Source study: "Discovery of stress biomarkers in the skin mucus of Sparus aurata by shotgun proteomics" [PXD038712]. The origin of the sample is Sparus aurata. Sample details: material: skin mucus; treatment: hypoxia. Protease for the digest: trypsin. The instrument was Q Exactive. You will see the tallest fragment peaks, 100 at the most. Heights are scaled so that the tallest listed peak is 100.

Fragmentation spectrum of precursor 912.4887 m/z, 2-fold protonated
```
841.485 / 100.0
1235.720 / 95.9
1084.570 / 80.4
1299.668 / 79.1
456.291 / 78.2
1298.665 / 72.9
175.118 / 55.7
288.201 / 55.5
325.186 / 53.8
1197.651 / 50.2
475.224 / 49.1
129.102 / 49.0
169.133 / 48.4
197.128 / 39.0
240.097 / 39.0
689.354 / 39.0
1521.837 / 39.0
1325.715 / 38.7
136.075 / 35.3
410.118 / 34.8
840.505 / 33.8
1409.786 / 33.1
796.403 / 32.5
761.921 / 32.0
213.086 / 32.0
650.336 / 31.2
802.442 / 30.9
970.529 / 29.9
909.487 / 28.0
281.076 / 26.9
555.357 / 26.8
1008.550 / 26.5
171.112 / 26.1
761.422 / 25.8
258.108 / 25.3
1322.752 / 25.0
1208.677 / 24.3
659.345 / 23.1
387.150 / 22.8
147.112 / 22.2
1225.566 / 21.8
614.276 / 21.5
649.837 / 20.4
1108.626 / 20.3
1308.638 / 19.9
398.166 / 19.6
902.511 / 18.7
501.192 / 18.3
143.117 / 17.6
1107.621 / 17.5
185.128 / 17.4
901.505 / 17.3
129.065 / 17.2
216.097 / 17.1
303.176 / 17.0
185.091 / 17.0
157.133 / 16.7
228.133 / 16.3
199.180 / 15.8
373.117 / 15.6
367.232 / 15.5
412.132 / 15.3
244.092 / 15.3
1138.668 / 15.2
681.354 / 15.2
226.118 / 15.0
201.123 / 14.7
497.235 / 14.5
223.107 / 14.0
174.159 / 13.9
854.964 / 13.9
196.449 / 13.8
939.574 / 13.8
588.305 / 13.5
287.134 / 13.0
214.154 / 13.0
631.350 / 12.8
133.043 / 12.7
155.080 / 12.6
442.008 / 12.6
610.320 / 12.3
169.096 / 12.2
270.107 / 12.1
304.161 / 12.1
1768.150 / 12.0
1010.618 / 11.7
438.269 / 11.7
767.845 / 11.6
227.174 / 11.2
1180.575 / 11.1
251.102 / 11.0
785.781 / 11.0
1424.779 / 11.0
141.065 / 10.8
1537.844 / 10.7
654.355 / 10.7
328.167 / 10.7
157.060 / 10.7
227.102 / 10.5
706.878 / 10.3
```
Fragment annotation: 175.118: y1 +R | 288.201: y2 +L | 456.291: y4 +PA | 555.357: y5 +V | 840.505: y7 +WV | 939.574: y8 +V | 1010.618: y9 +A | 1138.668: y10 +Q | 1235.720: y11 +P | 1322.752: y12 +S | 1409.786: y13 +S | 1537.844: y14 +Q | 287.134: b3 +ASQ | 141.065: b2-18 | 270.107: b3-17 | 398.166: b4-17
Likeliest peptide: ASQQSSPQAVWVVPALR 99%
PTMs: none | Molecular formula: C81H130N24O24 | Calculated monoisotopic mass: 1822.9690 Da | Backbone bonds with an ion: 12 of 16 | Source protein: Ubiquitin carboxyl-terminal hydrolase 24 (usp24, A0A671UTA1) | Measured neutral mass: 1822.963 Da